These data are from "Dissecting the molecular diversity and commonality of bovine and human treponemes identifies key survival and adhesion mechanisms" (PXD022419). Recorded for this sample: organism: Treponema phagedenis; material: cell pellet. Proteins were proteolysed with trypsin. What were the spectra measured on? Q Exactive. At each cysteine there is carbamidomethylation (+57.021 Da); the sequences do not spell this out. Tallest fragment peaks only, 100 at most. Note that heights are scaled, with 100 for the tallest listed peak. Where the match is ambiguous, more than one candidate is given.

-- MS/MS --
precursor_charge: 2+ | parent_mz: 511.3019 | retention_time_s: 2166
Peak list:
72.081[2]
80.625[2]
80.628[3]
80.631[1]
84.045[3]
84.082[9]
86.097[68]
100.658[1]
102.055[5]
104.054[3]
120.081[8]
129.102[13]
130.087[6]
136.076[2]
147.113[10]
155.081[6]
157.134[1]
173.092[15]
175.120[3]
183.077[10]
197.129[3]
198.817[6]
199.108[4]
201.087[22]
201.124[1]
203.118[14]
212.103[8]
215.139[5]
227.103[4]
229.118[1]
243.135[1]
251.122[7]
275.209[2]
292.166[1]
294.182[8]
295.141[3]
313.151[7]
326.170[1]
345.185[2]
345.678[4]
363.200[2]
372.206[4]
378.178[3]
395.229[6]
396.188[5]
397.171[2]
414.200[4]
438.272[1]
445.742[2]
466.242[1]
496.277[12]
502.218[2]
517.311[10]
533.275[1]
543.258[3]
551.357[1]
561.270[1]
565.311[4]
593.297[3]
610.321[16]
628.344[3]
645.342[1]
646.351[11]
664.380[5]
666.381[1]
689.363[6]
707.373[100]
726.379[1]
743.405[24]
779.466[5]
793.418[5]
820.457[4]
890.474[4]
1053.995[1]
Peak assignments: {"147.11": "y1 +K", "275.21": "y2 +K", "438.27": "y3 +Y", "551.36": "y4 +I", "666.38": "y5 +D", "779.47": "y6 +I", "243.14": "b2 +EI", "129.10": "y1-H2O", "130.09": "y1-NH3", "102.06": "a1", "215.14": "a2", "84.05": "immonium E-H2O", "84.08": "immonium K-NH3", "86.10": "immonium L/I", "136.08": "immonium Y"}
Candidates: {"EIIDIYKK": "99%"}
Modified residues: none
Chemical formula: C48H80N10O14
Monoisotopic mass: 1020.5855 Da
Backbone bonds with an ion: 6 of 7
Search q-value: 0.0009
Precursor neutral mass: 1020.589 Da
Further peaks fit a co-eluting peptide: EALPNTTFK [z=2] - b2 201.09, y2 294.18, y3 395.23, y4 496.28, y5 610.32, y6 707.37, y7 820.46